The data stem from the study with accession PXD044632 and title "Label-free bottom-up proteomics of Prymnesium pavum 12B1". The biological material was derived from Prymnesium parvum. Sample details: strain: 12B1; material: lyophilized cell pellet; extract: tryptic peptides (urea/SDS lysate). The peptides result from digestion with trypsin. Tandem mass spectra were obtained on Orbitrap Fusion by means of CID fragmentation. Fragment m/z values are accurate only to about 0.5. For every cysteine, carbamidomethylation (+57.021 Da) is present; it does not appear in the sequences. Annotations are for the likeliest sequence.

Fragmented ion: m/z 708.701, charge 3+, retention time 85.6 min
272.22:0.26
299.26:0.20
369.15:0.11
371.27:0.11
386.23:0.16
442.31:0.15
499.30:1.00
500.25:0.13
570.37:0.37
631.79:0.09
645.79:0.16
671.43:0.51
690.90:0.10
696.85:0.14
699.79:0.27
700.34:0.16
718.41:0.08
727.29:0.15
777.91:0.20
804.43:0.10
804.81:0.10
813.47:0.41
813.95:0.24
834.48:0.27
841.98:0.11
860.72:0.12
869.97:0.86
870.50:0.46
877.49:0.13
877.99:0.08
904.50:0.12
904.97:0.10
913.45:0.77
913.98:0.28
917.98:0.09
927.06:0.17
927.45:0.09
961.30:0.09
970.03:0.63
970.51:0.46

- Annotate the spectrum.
  272.22 [y2] | 299.26 [b3] | 371.27 [y3] | 386.23 [b4] | 442.31 [y4] | 499.30 [y5] | 500.25 [y5 isotope] | 570.37 [y6] | 645.79 [b13++] | 671.43 [y7] | 690.90 [y13-H2O++] | 699.79 [y13++] | 718.41 [b14-H2O++] | 727.29 [b14++] | 777.91 [b15++] | 804.43 [b16-H2O++] | 813.47 [b16++] | 834.48 [y8] | 841.98 [b17++] | 869.97 [y17++] | 877.49 [b18++] | 904.50 [y18-H2O++] | 913.45 [y18++] | 917.98 [b19-H2O++] | 927.06 [b19++] | 970.03 [y19++]

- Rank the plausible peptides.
  GQLSPGSVHGALWYTAGAVPR
Estimated probability: 0.99
Other contenders: none found

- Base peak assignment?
  The ion observed at m/z 499.30 is y5. It represents the last 5 residues (GAVPR), charge 1+.

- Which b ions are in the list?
  b3, b4, b13, b14, b15, b16, b17, b18 and b19.

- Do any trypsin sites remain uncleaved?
  None.